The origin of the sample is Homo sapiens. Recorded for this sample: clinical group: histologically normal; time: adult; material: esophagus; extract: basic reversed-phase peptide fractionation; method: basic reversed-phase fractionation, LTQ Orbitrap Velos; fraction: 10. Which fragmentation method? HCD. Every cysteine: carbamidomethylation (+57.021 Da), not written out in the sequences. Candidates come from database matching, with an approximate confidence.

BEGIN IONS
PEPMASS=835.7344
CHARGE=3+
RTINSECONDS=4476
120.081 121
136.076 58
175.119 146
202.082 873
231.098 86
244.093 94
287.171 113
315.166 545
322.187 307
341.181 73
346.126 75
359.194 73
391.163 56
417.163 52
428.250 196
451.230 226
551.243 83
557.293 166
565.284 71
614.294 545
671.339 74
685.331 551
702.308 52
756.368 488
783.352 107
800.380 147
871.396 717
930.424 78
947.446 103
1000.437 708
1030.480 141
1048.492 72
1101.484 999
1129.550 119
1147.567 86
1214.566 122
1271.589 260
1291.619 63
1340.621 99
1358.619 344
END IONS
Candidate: SNILENEFTVSGLTEDAAYEFR
P(correct): 0.99
PTMs: none
Theoretical neutral mass: 2504.1707 Da
Precursor error: +4.3 ppm
Explained intensity: 98%
Protein: Titin (TTN, Q8WZ42)
Taxon: Homo sapiens
Precursor neutral mass: 2504.181 Da
Stretches of unproven order: S1-N2
Peak assignments: {"175.12": "y1", "322.19": "y2", "451.23": "y3", "614.29": "y4", "685.33": "y5", "756.37": "y6", "871.40": "y7", "1000.44": "y8", "1101.48": "y9", "551.24": "y9++", "1214.57": "y10", "1271.59": "y11", "1358.62": "y12", "202.08": "b2", "315.17": "b3", "428.25": "b4", "557.29": "b5", "671.34": "b6", "800.38": "b7", "947.45": "b8", "1048.49": "b9", "1147.57": "b10", "1291.62": "b12", "1340.62": "y12-H2O", "783.35": "b7-NH3", "930.42": "b8-NH3", "1030.48": "b9-H2O", "1129.55": "b10-H2O", "287.17": "a3", "231.10": "internal TE", "244.09": "internal EN", "346.13": "internal TED", "359.19": "internal SGLT", "391.16": "internal NEF", "417.16": "internal TEDA", "120.08": "imm(F)", "136.08": "imm(Y)"}